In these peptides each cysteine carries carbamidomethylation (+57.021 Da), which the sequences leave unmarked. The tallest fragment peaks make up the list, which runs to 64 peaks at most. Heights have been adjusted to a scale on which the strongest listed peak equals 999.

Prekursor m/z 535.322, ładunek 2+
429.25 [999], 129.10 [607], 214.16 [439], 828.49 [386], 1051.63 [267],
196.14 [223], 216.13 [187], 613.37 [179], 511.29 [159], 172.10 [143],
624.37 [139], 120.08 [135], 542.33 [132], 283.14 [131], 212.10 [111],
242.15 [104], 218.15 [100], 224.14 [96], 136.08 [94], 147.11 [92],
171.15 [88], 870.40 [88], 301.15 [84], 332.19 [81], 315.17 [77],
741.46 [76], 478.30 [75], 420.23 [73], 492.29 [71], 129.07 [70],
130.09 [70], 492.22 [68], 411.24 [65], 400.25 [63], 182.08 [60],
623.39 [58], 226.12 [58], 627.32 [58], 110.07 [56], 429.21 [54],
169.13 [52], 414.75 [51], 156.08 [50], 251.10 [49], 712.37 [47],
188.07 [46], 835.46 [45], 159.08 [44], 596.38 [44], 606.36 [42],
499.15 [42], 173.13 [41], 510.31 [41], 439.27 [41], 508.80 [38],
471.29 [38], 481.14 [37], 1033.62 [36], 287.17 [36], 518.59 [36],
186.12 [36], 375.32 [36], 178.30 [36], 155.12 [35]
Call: QISKAIPNAK (confidence 99%)
Modified residues: none; Elemental formula: C47H84N14O14; Monoisotopic mass: 1068.6291 Da; Share of listed intensity explained: 65%; Source protein: D-aspartate oxidase 2 (ddo-2, Q19564); Residues: 23-32; Organism: Caenorhabditis elegans; Peptide ends: one end was not made by the enzyme
Ion assignments:
429.25 [999] = y4, 129.10 [607] = y1-H2O, 214.16 [439] = a2, 828.49 [386] = y8, 1051.63 [267] = none,
196.14 [223] = none, 216.13 [187] = internal SK, 613.37 [179] = y6, 511.29 [159] = b5-NH3, 172.10 [143] = none,
624.37 [139] = b6-NH3, 120.08 [135] = none, 542.33 [132] = y5, 283.14 [131] = internal PNA, 212.10 [111] = internal PN,
242.15 [104] = b2, 218.15 [100] = y2, 224.14 [96] = b2-H2O, 136.08 [94] = none, 147.11 [92] = y1,
171.15 [88] = none, 870.40 [88] = none, 301.15 [84] = none, 332.19 [81] = y3, 315.17 [77] = y3-NH3,
741.46 [76] = y7, 478.30 [75] = none, 420.23 [73] = none, 492.29 [71] = none, 129.07 [70] = none,
130.09 [70] = y1-NH3, 492.22 [68] = none, 411.24 [65] = y4-H2O, 400.25 [63] = internal ISKA, 182.08 [60] = none,
623.39 [58] = b6-H2O, 226.12 [58] = none, 627.32 [58] = none, 110.07 [56] = none, 429.21 [54] = none,
169.13 [52] = none, 414.75 [51] = y8^2+, 156.08 [50] = none, 251.10 [49] = none, 712.37 [47] = none,
188.07 [46] = none, 835.46 [45] = b8-NH3, 159.08 [44] = none, 596.38 [44] = none, 606.36 [42] = none,
499.15 [42] = none, 173.13 [41] = none, 510.31 [41] = b5-H2O, 439.27 [41] = b4-H2O, 508.80 [38] = none,
471.29 [38] = y9^2+, 481.14 [37] = none, 1033.62 [36] = none, 287.17 [36] = internal SKA, 518.59 [36] = none,
186.12 [36] = none, 375.32 [36] = none, 178.30 [36] = none, 155.12 [35] = none

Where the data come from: Sample from Caenorhabditis elegans. The sample: strain: syp-4::ha(ie29); gfp::cosa-1(meIs8); genotype: HA-tagged SYP-4, GFP-tagged COSA-1; material: meiotic nuclei from germline; time: young adult (48 hours after L1); medium: peptone-enriched nematode growth medium with E. coli OP50; treatment: bait: anti-HA antibody (SYP-4::HA); extract: anti-HA immunoprecipitation, in-gel digestion. The digesting enzyme was chymotrypsin.